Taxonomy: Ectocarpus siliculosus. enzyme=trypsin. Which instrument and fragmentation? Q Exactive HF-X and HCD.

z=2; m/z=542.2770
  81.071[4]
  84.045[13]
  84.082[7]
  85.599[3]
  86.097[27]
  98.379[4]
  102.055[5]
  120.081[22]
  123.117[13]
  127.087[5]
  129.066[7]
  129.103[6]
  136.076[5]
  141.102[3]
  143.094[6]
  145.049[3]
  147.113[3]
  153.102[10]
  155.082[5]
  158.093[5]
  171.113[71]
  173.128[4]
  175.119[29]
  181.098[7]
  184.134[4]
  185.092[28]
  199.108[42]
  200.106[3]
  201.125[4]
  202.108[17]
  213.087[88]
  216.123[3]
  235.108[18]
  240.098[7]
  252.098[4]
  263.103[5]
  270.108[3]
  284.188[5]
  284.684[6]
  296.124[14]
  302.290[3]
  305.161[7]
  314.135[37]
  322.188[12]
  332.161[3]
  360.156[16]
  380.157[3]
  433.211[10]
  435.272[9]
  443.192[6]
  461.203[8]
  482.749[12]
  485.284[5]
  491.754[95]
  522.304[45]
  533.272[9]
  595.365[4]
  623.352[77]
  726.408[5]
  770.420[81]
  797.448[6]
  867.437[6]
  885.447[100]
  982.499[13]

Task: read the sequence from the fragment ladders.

Taking the precursor at m/z 542.2770 with its charge of 2+, we get a neutral mass of 1082.539 Da.

y ladder as read from the C-terminus, with water plus a proton (19.018) as the base:
y1 175.119: +156.101 = R
y2 322.188: +147.069 = F
y3 435.272: +113.084 = L/I
y4 522.304: +87.032 = S
y5 623.352: +101.048 = T
y6 770.420: +147.068 = F
y7 885.447: +115.027 = D
y8 982.499: +97.052 = P
From the final y ion to the whole peptide (MH+): 101.05 = T

b series, reading in from the N-terminus, initial value a proton (1.007):
b2 199.108: +198.101 = perhaps P + T (order unknown)
b3 314.135: +115.027 = D
b4 461.203: +147.068 = F

Peptide match TPDFTSLFR; calc. mass 1082.540 Da. Note that the steps do not separate L from I.

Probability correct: 99%
Peak identities: imm. L/I at 86.097; imm. F at 120.081; y1-NH3 at 158.093; a2 at 171.113; internal-SL-CO at 173.128; y1 at 175.119; b2-H2O at 181.098; internal-PD-CO at 185.092; b2 at 199.108; internal-SL at 201.125; internal-PD at 213.087; internal-DF-CO at 235.108; internal-DF at 263.103; b3-H2O at 296.124; y2-NH3 at 305.161; b3 at 314.135; y2 at 322.188; internal-PDF at 360.156; a4 at 433.211; y3 at 435.272; b4-H2O at 443.192; b4 at 461.203; y8-H2O++ at 482.749; y8++ at 491.754; y4 at 522.304; p-H2O++ at 533.272; y5 at 623.352; y6 at 770.420; y7-H2O at 867.437; y7 at 885.447; y8 at 982.499